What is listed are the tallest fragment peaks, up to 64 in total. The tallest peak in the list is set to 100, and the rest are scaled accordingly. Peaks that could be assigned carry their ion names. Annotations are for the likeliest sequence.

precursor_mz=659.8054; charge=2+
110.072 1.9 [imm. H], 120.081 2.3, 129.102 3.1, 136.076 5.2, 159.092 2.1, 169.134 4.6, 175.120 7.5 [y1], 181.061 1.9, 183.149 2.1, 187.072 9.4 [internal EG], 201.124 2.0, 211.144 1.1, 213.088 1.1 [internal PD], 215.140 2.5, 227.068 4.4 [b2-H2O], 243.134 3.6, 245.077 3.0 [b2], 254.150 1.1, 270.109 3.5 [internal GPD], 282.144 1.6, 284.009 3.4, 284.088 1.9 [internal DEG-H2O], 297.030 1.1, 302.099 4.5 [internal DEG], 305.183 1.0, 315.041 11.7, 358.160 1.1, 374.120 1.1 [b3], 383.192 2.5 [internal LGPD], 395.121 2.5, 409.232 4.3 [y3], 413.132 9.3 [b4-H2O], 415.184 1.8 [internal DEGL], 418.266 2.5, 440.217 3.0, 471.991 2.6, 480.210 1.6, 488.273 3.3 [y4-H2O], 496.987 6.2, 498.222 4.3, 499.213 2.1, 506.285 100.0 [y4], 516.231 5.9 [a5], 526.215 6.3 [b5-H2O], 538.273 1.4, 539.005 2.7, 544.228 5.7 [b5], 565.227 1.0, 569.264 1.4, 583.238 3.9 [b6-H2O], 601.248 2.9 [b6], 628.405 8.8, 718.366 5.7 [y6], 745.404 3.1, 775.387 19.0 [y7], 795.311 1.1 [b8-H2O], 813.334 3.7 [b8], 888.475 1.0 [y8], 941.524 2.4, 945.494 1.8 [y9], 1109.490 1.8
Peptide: EDEGLGPDPPHR (high, 99%)
Mods: none | Theoretical neutral mass: 1317.5949 Da | Precursor mass error: +1.0 ppm | Explained intensity: 69% | Backbone bonds with an ion: 8 of 11 | Neutral mass: 1317.596 Da

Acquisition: Sample from Homo sapiens. The method of fragmentation was HCD.